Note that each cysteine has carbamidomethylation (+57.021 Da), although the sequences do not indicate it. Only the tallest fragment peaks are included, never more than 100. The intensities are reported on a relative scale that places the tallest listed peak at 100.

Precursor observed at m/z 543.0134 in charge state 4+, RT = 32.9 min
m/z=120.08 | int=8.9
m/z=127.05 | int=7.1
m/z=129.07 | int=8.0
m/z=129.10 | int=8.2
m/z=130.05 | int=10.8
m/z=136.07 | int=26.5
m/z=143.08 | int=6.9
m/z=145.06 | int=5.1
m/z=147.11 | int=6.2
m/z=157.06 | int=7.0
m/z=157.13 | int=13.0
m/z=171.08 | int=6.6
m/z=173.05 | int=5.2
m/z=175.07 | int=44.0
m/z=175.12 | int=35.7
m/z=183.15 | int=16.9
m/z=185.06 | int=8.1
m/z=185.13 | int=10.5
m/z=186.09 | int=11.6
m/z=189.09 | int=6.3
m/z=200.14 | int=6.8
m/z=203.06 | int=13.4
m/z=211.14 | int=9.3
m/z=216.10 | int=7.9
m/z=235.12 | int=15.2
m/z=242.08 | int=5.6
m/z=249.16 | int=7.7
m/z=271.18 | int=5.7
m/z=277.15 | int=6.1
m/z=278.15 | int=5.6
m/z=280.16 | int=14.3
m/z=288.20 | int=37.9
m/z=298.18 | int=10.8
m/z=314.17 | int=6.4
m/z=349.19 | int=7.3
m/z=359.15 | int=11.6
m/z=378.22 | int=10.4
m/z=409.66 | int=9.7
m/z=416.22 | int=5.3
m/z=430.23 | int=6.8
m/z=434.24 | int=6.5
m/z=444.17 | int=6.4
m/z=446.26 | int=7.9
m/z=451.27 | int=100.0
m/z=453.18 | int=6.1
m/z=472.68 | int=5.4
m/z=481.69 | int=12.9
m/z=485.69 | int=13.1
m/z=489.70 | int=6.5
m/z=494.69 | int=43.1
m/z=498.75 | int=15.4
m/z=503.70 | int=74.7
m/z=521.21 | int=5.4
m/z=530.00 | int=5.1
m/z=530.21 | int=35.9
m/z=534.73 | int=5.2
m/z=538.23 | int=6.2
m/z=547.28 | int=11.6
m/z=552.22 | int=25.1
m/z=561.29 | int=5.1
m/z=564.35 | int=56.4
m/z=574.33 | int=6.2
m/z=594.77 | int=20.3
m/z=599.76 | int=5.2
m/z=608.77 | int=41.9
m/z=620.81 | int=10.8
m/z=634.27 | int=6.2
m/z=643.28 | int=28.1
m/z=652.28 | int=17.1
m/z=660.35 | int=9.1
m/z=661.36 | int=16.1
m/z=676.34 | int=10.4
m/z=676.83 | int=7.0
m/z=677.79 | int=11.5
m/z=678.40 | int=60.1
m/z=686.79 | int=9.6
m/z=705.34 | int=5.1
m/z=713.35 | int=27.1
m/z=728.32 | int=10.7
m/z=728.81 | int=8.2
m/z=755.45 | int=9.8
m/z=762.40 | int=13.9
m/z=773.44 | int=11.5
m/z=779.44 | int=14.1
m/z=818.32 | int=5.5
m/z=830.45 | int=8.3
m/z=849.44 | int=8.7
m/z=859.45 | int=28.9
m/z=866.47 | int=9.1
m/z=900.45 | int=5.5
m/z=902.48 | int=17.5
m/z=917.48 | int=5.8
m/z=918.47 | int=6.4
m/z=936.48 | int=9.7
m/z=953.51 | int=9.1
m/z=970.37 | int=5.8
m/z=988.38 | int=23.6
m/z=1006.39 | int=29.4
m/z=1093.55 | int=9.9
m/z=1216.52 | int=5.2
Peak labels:
- Y immonium, 136.07
- a2, 145.06
- SS-H2O internal, 157.06
- ST-H2O internal, 171.08
- b2, 173.05
- SS internal, 175.07
- y1, 175.12
- PL-CO internal, 183.15
- DS-H2O internal, 185.06
- ST internal, 189.09
- DS internal, 203.06
- PL internal, 211.14
- TN internal, 216.10
- LY-CO internal, 249.16
- y2-NH3, 271.18
- LY internal, 277.15
- PLS-H2O internal, 280.16
- y2, 288.20
- PLS internal, 298.18
- b7(2+), 409.66
- y3-NH3, 434.24
- b8-H2O(2+), 444.17
- y3, 451.27
- b8(2+), 453.18
- b9-H2O(2+), 494.69
- b9(2+), 503.70
- b10(2+), 552.22
- y4, 564.35
- b11-H2O(2+), 599.76
- b11(2+), 608.77
- b12-H2O(2+), 643.28
- b12(2+), 652.28
- y5-NH3, 661.36
- y5, 678.40
- b13-H2O(2+), 686.79
- y6-NH3, 762.40
- y6, 779.44
- b7, 818.32
- y7-NH3, 849.44
- y7, 866.47
- y8-NH3, 936.48
- y8, 953.51
- b9-H2O, 988.38
- b9, 1006.39
- b11, 1216.52
Hits:
* GDQQHHDSTPLSSTNLYIR [almost certain, 99%]
Chemical formula: C91H141N29O33 | Calculated monoisotopic mass: 2168.0247 Da | From protein: RRM domain-containing protein (sup-26, D5MCR3) | Organism: Caenorhabditis elegans | Neutral mass: 2168.024 Da | Stretches of unproven order: G1-D2, Q3-D7

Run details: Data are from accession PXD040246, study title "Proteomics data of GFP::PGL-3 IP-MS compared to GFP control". Organism of origin: Caenorhabditis elegans. The sample: material: embryos; treatment: heat stress (26 °C); extract: GFP-Trap immunoprecipitation. Proteolytic enzyme: trypsin. The mass spectrometer used was Orbitrap Exploris 480, with HCD as the fragmentation method.